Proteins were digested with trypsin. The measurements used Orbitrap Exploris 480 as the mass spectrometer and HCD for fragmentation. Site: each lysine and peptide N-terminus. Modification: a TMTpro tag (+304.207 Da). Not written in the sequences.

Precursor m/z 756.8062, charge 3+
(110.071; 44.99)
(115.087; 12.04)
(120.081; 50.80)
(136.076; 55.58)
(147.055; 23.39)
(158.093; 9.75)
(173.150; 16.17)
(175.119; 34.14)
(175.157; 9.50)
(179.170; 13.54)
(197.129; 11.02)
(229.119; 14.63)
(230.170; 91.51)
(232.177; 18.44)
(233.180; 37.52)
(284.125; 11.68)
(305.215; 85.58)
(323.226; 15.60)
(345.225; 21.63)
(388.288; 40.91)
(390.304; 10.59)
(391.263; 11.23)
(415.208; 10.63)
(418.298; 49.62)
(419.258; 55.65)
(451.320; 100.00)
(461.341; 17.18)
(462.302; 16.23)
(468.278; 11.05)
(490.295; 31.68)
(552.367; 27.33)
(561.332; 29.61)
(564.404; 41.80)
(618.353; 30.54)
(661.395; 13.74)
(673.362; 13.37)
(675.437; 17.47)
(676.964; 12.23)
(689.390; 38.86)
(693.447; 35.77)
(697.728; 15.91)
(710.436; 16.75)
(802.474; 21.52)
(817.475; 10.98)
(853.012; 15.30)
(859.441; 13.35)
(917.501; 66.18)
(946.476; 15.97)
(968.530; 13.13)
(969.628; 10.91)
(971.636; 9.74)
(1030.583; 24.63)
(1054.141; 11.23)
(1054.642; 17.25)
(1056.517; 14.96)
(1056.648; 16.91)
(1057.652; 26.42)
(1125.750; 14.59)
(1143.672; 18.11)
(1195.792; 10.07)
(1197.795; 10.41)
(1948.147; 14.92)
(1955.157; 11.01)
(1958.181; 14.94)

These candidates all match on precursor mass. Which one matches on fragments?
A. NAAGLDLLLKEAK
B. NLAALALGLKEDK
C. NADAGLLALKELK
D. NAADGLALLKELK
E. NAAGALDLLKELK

The answer is E. Matched b and y ion counts: 5 for A, 3 for B, 9 for C, 11 for D and 14 for E.

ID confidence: 0.99
Peak assignments:
451.320: y1
564.404: y2
693.447: y3
1125.750: y4
419.258: b1
490.295: b2
561.332: b3
618.353: b4
689.390: b5
802.474: b6
917.501: b7
1030.583: b8
1143.672: b9
853.012: b11++
675.437: y3-H2O
391.263: a1
462.302: a2
661.395: a5
305.215: whole tag